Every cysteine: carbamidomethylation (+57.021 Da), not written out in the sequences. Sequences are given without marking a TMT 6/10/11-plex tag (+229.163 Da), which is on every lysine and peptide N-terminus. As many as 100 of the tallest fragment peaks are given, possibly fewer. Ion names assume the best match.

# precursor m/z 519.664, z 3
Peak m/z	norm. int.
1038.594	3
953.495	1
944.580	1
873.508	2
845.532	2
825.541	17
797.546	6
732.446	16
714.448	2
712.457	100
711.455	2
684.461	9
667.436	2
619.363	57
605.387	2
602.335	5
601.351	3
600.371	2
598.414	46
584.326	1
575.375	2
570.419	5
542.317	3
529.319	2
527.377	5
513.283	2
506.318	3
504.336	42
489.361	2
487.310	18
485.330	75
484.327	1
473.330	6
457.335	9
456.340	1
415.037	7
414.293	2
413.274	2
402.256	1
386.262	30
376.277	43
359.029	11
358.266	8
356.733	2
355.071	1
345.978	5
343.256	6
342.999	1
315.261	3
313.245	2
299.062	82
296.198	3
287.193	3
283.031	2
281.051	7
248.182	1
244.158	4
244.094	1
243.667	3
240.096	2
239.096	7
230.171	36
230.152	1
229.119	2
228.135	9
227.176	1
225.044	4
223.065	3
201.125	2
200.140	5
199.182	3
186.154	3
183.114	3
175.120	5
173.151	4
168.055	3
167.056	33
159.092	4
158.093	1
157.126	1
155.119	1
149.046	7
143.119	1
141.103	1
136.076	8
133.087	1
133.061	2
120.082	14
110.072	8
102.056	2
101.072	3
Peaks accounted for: y1 +K at 376.277, y2 +Q at 504.336, y3 +D at 619.363, y4 +L at 732.446, y5 +L at 845.532, b1 +G at 287.193, b2 +V at 386.262, b3 +V at 485.330, b4 +I at 598.414, b5 +N at 712.457, b6 +L at 825.541, y2-NH3 at 487.310, y2-NH3²⁺ at 244.158, y3-H2O at 601.351, y3-NH3 at 602.335, a2 at 358.266, a3 at 457.335, a4 at 570.419, a5 at 684.461, a6 at 797.546, LL-CO internal at 199.182, IN-CO internal at 200.140, LD-CO internal at 201.125, LL internal at 227.176, IN internal at 228.135, LD internal at 229.119, DQ internal at 244.094, imm(Q) at 101.072, intact tag at 230.171
First choice: GVVINLLDQK
Conf.: confident
Modified residues: only the fixed ones
Chemical formula: C65[13C]8H127N15[15N]2O19
Matched intensity: 65%
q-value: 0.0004
Protein: SDR family oxidoreductase (H16_A0258, Q0KF11)
Position in protein: 165-174
Residues the ladder does not order: none

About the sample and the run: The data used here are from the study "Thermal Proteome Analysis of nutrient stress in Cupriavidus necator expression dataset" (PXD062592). Sample species: Cupriavidus necator H16. Cells lysed in urea or heated over a 30–100 °C gradient then lysed; tryptic digestion, TMT-10plex labelling for thermal profiling; nano-LC C18, 300 min gradient; Q Exactive positive mode, top-12 DDA HCD; MaxQuant search. Sample conditions: strain: H16; material: cells. Proteins were cut into peptides with trypsin. The data come from Q Exactive. The software merged each recognised isotope cluster into one peak at charge 1.